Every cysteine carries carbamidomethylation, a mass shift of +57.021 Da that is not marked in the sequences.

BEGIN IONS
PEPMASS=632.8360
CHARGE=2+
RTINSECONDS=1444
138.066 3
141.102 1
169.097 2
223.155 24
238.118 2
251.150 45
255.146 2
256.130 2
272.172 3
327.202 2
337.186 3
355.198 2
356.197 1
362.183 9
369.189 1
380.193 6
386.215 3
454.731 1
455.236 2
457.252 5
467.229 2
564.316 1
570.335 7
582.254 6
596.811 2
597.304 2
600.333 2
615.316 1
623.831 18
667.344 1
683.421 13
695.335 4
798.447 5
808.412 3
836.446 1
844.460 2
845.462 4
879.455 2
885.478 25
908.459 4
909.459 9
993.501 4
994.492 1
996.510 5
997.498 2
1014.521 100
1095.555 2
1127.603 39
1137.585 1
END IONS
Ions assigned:
mz,ion
223.16,a2
251.15,b2
255.15,y2-NH3
272.17,y2
362.18,b3-H2O
369.19,y3-NH3
380.19,b3
386.22,y3
457.25,y4
467.23,b4
570.34,y5
582.25,b5
623.83,p-H2O++
667.34,a6
683.42,y6
695.34,b6
798.45,y7
879.46,b8
885.48,y8
993.50,b9
996.51,y9-H2O
997.50,y9-NH3
1014.52,y9
1127.60,y10
Proposed peptide: HLESDILANPR (99%)
Chemical formula: C54H89N17O18 | Calculated monoisotopic mass: 1263.6571 Da | Error: +0.2 ppm | Matched intensity: 86% | Backbone bonds with an ion: 9 of 10 | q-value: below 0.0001 | Protein match: Chromosome partition protein Smc (smc2, A0A0D8FWG2) | Protein positions: 152-162 | Protein's organism: Ferrimicrobium acidiphilum | Precursor neutral mass: 1263.657 Da

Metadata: Organism: Ferrimicrobium acidiphilum DSM 19497. Protease: trypsin. Measured on Orbitrap Fusion (HCD).